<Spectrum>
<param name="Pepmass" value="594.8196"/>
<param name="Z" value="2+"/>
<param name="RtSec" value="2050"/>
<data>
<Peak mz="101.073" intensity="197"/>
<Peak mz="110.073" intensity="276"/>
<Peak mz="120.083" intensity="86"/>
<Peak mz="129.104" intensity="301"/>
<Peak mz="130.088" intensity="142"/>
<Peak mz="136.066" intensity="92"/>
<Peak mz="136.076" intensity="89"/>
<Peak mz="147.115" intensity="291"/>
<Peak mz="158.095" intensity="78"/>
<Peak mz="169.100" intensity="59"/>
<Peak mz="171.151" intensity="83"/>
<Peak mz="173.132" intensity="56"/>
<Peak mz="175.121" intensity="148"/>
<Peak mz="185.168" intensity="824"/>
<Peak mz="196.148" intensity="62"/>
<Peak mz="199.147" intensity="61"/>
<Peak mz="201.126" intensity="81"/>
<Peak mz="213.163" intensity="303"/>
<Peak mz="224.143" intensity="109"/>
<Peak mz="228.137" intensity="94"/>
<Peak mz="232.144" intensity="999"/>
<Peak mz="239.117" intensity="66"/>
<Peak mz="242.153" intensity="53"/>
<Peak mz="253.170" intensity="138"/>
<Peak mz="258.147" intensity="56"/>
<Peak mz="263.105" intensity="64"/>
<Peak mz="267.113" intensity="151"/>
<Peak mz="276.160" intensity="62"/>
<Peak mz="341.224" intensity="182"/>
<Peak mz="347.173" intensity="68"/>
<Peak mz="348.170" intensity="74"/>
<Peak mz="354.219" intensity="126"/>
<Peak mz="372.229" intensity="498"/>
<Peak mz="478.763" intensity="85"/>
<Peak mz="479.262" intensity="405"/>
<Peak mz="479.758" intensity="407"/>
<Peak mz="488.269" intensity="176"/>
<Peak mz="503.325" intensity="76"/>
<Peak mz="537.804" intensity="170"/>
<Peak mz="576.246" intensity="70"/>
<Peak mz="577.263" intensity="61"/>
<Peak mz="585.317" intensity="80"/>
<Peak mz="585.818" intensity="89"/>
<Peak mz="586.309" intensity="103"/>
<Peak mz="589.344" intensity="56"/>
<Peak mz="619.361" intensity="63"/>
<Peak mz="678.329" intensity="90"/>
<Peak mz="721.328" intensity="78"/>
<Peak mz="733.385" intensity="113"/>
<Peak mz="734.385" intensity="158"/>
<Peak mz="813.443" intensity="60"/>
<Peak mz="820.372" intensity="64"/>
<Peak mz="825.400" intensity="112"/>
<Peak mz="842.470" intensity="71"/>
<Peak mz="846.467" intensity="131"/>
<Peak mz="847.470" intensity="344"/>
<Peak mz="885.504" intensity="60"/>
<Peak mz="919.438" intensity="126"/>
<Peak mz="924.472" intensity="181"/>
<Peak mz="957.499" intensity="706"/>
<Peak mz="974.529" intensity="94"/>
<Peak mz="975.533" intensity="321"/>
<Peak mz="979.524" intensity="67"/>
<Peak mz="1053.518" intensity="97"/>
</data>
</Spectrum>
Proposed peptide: IRVNMVEDGR, probability 99%
Mods: none; Theoretical neutral mass: 1187.6081 Da; Bonds covered: 5 of 9; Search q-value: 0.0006; Protein: Septum site-determining protein MinD (minD, A0A1D2KDS7); Position in protein: 175-184; Species: Brochothrix thermosphacta
Interpreted peaks: 175.12 y1+; 232.14 y2+; 347.17 y3+; 820.37 y7+; 919.44 y8+; 842.47 b7+; 957.50 b8+; 158.10 y1-NH3+; 253.17 b2-NH3+; 585.82 p-H2O++; 586.31 p-NH3++
Probably co-isolated: LVQLDDKVEK, charge 2, m/z 593.85; its peaks: 147.12 y1+; 213.16 b2+; 276.16 y2+; 341.22 b3+; 503.33 y4+; 733.39 y6+; 846.47 y7+; 974.53 y8+

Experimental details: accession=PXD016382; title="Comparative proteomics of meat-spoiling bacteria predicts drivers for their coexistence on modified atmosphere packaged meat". Experimental condition: material: bacterial cells; medium: meat simulation medium; time: exponential growth phase. Digestion protease: trypsin. Spectra were recorded on Q Exactive HF-X using HCD fragmentation.